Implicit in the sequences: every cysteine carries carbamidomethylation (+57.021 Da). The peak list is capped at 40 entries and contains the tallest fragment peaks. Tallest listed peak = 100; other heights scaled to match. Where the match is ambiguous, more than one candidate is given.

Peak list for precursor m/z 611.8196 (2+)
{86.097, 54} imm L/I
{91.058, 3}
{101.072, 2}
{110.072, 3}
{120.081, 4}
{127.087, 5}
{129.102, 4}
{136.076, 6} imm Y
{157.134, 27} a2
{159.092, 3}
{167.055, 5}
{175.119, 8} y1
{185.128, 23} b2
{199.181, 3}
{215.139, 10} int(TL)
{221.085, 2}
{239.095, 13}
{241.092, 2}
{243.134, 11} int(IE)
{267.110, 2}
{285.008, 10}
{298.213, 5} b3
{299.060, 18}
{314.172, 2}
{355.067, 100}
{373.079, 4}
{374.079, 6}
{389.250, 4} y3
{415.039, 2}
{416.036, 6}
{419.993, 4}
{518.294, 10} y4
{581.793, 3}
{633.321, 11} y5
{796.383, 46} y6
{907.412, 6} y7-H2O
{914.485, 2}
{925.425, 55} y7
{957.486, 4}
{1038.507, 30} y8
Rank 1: ALIEYDETLR
Confidence: confident
PTMs: none
Formula: C54H87N13O19
Calculated mass: 1221.6241 Da
Cleavages seen: 7 of 9
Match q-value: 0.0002
From protein: Small ribosomal subunit protein uS9 (rpsI, Q9HVY3)
Measured neutral mass: 1221.625 Da

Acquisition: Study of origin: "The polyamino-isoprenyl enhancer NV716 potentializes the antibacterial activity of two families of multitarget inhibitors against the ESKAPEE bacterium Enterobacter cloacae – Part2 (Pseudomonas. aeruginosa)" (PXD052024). This sample is of Pseudomonas aeruginosa BWHPSA046 origin. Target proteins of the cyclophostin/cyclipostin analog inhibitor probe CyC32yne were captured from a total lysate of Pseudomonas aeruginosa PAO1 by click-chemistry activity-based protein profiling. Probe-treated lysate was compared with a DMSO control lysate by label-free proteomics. The sample: strain: PAO1; material: total cell lysate; extract: streptavidin enrichment of desthiobiotin-clicked proteins. Proteolysis was carried out with trypsin. The mass spectrometer used for acquisition was Q Exactive Plus. Fragments with a clear isotope pattern were recalculated as singly charged ions.